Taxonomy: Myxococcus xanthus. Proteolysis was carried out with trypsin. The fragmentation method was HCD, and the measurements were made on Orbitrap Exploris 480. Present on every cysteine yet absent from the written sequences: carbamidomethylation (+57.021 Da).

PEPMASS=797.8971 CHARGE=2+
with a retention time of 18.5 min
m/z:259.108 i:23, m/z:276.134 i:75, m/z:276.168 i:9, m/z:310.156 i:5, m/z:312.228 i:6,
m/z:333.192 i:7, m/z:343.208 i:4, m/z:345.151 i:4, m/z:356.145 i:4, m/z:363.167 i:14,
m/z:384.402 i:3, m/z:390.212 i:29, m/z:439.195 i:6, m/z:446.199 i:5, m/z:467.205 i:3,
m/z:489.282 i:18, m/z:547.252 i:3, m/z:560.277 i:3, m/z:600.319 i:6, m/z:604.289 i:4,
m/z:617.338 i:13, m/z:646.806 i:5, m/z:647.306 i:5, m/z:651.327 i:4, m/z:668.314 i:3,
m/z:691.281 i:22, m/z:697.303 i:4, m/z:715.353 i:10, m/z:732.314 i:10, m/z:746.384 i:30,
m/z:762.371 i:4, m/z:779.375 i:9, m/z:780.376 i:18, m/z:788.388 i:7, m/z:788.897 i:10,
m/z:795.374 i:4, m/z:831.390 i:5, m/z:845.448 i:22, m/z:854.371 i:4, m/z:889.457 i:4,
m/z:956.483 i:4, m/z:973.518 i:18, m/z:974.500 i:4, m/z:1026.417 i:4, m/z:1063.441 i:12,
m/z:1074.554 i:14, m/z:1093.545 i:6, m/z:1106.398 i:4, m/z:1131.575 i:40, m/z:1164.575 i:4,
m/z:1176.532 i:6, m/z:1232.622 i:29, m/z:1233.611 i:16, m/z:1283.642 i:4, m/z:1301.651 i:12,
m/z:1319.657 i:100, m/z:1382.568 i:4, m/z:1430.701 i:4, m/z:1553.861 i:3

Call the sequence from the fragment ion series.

With m/z 797.8971 and charge 2+, the precursor has a neutral mass of 1593.780 Da.

y series, C-terminal end first, starting from the mass of water plus a proton (19.018):
y2 333.192: +314.174 = perhaps K + W (order unknown)
y3 390.212: +57.020 = G
y4 489.282: +99.070 = V
y5 617.338: +128.056 = Q
y6 746.384: +129.046 = E
y7 845.448: +99.064 = V
y8 973.518: +128.070 = Q
y9 1074.554: +101.036 = T
y10 1131.575: +57.021 = G
y11 1232.622: +101.047 = T
y12 1319.657: +87.035 = S
How far from the last y ion to MH+? 275.13 = perhaps F + Q, or K + M(+15.99) (order unknown)

b series from the N-terminal end, starting value H+ (1.007):
b2 276.134: +275.127 = perhaps F + Q, or K + M(+15.99) (order unknown)
b3 363.167: +87.033 = S

Putting the steps together: [275.127]STGTQVEQVG[314.174]. This is not a full sequence.

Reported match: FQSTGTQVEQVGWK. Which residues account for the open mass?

FQ accounts for the 275.127 gap (calc. 275.127).
WK accounts for the 314.174 gap (calc. 314.174).
The whole peptide comes to 1593.779 Da, against 1593.780 measured.

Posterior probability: 99%
Assigned peaks:
mz,ion
259.108,b2-NH3
276.134,b2
333.192,y2
345.151,b3-H2O
363.167,b3
390.212,y3
446.199,b4-H2O
489.282,y4
600.319,y5-NH3
617.338,y5
651.327,y12-H2O 2+
715.353,y13-H2O 2+
746.384,y6
788.897,parent-H2O 2+
831.390,b8-H2O
845.448,y7
956.483,y8-NH3
973.518,y8
1074.554,y9
1131.575,y10
1232.622,y11
1301.651,y12-H2O
1319.657,y12
1430.701,y13-NH3